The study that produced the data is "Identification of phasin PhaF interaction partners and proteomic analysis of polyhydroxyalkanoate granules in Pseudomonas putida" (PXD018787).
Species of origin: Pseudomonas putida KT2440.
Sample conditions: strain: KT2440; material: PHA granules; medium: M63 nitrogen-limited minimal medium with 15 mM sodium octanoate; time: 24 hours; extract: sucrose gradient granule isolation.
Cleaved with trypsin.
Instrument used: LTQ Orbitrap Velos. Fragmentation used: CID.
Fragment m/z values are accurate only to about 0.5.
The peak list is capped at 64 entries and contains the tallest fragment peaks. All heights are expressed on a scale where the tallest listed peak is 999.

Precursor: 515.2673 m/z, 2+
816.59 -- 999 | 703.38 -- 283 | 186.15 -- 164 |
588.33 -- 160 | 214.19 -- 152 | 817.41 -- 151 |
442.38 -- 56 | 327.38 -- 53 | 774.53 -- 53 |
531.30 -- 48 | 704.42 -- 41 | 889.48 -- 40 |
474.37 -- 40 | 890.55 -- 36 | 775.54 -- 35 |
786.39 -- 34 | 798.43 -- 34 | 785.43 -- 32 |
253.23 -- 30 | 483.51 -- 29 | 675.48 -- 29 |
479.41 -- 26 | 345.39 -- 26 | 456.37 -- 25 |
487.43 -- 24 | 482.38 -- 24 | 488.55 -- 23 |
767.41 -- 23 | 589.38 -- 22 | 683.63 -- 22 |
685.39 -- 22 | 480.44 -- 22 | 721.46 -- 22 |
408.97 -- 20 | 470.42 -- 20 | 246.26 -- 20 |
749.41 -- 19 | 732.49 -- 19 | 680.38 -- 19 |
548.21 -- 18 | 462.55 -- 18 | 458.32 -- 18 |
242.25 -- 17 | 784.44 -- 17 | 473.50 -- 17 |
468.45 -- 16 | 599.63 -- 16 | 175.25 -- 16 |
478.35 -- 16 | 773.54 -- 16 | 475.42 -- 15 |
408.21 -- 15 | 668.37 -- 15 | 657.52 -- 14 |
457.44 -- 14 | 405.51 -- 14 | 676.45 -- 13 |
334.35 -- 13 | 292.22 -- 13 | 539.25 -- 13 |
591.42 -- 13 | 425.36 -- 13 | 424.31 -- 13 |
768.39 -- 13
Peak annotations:
186.15	a2
214.19	b2
345.39	y3
408.97	y8 2+
442.38	b4
456.37	y4-H2O
474.37	y4
475.42	y4 iso1
531.30	y5
588.33	y6
589.38	y6 iso1
703.38	y7
704.42	y7 iso1
798.43	y8-H2O
816.59	y8
817.41	y8 iso1
Peptide candidates:
1) [+57.0215]-GVLDGGEVAR (prob. 70%)
Measured neutral mass: 1028.520 Da